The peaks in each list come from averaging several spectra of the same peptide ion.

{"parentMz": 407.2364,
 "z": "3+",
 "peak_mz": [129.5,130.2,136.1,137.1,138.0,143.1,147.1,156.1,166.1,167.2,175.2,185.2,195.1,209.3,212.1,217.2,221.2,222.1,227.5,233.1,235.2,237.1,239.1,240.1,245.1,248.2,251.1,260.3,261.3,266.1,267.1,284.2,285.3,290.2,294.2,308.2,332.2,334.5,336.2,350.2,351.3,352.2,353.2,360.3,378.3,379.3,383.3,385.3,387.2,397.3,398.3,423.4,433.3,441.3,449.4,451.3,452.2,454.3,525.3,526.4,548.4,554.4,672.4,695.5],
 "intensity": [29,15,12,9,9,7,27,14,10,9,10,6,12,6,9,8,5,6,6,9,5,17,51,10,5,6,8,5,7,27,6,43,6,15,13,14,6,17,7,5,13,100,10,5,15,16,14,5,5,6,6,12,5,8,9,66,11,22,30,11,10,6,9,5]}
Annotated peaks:
ion	m/z
b3	352.2
b4	451.3
b2	239.1
y2	284.2
y5	525.3
y1	147.1
y4	454.3
y3	383.3
b4 13C	452.2
y5 13C	526.4
b3 13C	353.2
b5	548.4
y6	672.4
y7(2+)	385.3
b2-H2O	221.2
b6	695.5
b4-H2O	433.3
Rank 1: THLVPFAAVHK
Conf.: 0.99
Runners-up: none
Formula: C58H90N16O13
Calculated mass: 1218.6873 Da
Backbone bonds with an ion: 9 of 10
Order not fixed by the main ion series: T1-H2

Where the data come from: Taxon: Zea mays. The fragments were produced by HCD. Fragment m/z values are accurate only to about 0.5.